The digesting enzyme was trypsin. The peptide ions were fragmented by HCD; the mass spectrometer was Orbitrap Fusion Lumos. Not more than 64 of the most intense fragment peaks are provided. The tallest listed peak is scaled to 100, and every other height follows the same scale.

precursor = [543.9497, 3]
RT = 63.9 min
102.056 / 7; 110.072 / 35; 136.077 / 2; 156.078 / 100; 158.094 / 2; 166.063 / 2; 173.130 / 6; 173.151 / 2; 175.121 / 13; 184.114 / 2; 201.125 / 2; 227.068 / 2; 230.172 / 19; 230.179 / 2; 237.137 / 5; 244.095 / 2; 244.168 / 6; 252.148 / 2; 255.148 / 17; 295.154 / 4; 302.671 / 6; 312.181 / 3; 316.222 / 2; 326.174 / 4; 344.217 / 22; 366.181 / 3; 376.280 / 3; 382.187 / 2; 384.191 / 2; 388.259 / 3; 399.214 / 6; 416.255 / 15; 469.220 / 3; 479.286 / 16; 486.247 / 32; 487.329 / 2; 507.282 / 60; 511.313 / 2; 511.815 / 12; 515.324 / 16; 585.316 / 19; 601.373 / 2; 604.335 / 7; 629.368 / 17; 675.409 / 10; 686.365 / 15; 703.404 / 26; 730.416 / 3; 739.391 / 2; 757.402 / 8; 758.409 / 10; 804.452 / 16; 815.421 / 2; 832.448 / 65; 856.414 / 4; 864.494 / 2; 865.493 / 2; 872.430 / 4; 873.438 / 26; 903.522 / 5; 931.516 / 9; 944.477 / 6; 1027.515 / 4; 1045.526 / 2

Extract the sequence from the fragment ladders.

From precursor m/z 543.9497 and charge 3+, the neutral mass comes to 1628.827 Da.

The y ions, taken from the C-terminus, build up from water plus a proton (19.018):
y1 175.121: +156.103 = R
y2 312.181: +137.060 = H
y3 399.214: +87.033 = S
y4 486.247: +87.033 = S
y5 585.316: +99.069 = V
y6 686.365: +101.049 = T
y7 757.402: +71.037 = A
y8 872.430: +115.028 = D
Whole peptide (MH+) minus the last y ion: 757.40 = a gap that this step does not resolve

b ions read from the N-terminal end; the starting point is a proton (1.007):
b1 416.255: +415.248 = W with the terminal +229.16
b2 515.324: +99.069 = V
b3 629.368: +114.044 = N
b4 758.409: +129.041 = E
b5 873.438: +115.029 = D
b6 944.477: +71.039 = A
b7 1045.526: +101.049 = T

The spectrum is assigned to (+229.16)-WVNEDATVSSHR, calculated mass 1628.811 Da.

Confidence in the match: 99%
Fragment matches: 110.072 = H immonium; 486.247 = y4; 873.438 = b5; 585.316 = y5; 230.172 = tag ion; 629.368 = b3; 515.324 = b2; 686.365 = y6; 416.255 = b1; 175.121 = y1; 758.409 = b4; 757.402 = y7; 102.056 = E immonium; 944.477 = b6; 399.214 = y3; 1027.515 = b7-H2O; 295.154 = y2-NH3; 872.430 = y8; 856.414 = b5-NH3; 388.259 = a1; 469.220 = y4-NH3; 312.181 = y2; 730.416 = a4; 815.421 = precursor++; 487.329 = a2; 1045.526 = b7; 158.094 = y1-NH3; 739.391 = y7-H2O; 601.373 = a3; 382.187 = y3-NH3